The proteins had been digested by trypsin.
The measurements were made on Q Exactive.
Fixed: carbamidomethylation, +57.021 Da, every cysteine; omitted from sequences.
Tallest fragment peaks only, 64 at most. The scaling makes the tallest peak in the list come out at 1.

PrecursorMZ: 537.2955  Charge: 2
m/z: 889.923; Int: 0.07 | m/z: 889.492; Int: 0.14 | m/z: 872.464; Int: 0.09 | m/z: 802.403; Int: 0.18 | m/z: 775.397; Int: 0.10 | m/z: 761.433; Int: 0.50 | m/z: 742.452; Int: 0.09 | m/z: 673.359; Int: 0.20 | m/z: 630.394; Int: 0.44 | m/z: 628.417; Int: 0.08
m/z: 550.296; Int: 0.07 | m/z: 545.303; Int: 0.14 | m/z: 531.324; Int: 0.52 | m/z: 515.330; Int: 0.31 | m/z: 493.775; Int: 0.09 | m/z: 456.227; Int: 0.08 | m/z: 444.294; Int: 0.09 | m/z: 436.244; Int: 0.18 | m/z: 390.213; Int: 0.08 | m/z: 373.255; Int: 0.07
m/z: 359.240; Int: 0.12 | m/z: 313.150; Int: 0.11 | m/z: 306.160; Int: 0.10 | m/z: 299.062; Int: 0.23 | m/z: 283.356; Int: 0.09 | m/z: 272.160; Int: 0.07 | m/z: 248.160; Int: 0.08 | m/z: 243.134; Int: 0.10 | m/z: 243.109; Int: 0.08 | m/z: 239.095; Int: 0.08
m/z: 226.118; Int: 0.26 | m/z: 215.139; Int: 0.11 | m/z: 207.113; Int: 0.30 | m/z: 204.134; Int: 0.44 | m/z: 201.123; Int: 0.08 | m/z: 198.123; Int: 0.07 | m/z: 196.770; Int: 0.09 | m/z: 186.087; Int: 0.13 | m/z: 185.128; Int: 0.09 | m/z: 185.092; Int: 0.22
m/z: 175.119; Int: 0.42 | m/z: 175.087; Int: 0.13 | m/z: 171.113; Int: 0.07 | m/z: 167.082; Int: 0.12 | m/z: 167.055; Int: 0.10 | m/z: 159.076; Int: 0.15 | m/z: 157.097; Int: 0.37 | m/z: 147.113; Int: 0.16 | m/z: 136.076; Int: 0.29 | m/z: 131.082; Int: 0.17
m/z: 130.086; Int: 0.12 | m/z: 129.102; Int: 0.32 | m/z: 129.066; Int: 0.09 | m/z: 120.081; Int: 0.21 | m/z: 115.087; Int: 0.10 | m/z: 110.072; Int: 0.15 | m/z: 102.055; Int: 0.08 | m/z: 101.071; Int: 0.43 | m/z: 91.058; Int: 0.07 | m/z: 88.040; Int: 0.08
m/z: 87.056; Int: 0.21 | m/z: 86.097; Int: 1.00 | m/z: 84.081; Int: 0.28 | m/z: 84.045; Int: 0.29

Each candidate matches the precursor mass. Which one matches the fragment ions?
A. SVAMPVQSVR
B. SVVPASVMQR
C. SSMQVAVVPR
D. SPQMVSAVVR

Chosen: D (SPQMVSAVVR).

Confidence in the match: probable, 90%
Matched peaks: 175.119 = y1 +R; 373.255 = y3 +VV; 444.294 = y4 +A; 531.324 = y5 +S; 630.394 = y6 +V; 761.433 = y7 +M; 889.492 = y8 +Q; 493.775 = y9^2+ +P; 185.092 = b2 +SP; 313.150 = b3 +Q; 872.464 = y8-NH3; 436.244 = y8-H2O^2+; 167.082 = b2-H2O; 157.097 = a2; 456.227 = PQMV internal; 84.045 = Imm-Q-NH3; 101.071 = Imm-Q